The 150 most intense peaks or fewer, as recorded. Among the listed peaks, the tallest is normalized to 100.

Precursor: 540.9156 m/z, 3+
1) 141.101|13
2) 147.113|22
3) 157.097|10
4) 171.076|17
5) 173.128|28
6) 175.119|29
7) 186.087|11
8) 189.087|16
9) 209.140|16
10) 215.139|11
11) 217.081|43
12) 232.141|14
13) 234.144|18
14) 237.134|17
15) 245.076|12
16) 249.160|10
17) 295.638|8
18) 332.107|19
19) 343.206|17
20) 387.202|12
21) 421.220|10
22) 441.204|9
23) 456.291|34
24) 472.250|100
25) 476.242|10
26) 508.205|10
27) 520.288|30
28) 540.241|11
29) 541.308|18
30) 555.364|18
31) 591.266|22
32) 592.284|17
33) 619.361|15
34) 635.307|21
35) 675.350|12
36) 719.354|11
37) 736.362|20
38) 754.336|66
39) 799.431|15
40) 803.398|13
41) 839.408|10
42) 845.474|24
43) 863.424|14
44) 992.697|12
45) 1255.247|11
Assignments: 147.113 -> y1+; 476.242 -> y4+; 591.266 -> y5+; 754.336 -> y6+; 343.206 -> b3+; 472.250 -> b4+; 635.307 -> b5+; 736.362 -> b6+
Leading candidate: RSVEYTMYDNTNK
ID confidence: 0.99
Alternatives: none
PTMs: none
Formula: C68H105N19O25S
Theoretical neutral mass: 1619.7250 Da
Precursor error: -0.0 ppm
Bonds covered: 8 of 12
From protein: Structural maintenance of chromosomes protein 3 (smc-3, B2FDA8)
Position in protein: 222-234
Precursor neutral mass: 1619.725 Da
Residues whose order the peaks leave open: R1-V3, N10-N12

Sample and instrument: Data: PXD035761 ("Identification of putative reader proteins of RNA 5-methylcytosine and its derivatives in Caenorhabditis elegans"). Biological source: Caenorhabditis elegans. Protein cleavage by trypsin. The instrument in this experiment was Q Exactive. Charge deconvolution was applied to those fragments whose charge was readable.